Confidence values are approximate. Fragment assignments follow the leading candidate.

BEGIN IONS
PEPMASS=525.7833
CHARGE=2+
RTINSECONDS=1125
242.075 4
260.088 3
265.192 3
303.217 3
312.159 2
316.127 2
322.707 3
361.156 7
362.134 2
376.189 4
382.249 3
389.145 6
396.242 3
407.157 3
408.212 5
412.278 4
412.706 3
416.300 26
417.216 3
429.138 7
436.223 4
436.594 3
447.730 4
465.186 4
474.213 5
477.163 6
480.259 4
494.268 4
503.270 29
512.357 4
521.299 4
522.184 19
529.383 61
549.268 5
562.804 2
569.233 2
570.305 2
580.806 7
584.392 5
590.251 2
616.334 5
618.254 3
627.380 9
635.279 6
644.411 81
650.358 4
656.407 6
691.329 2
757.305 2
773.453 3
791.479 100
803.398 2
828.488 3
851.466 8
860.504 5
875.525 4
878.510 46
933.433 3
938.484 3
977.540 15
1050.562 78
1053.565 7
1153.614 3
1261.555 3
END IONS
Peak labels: y2 +KR (303.22), y3 +I (416.30), y4 +I (529.38), y4++ (265.19), y5 +D (644.41), y5++ (322.71), y6 +F (791.48), y6++ (396.24), y7 +S (878.51), b2 +(cam)-DS (260.09), b3 +F (407.16), b4 +D (522.18), y4-NH3 (512.36), y5-NH3 (627.38), y7-H2O (860.50), b2-H2O (242.08), b3-H2O (389.15), p (1050.56), internal FDI (376.19)
Best hit: (cam)-DSFDIIKR, probability 0.70 / D(cam)SFDIIKR, probability 0.20
These differ only in where the modification sits.
Source protein: Fibulin-1 (FBLN1, P23142) | Neutral mass: 1049.552 Da

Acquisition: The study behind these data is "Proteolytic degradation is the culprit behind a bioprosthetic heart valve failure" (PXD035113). The origin of the sample is Homo sapiens. Proteolysis: trypsin. Spectra from maXis.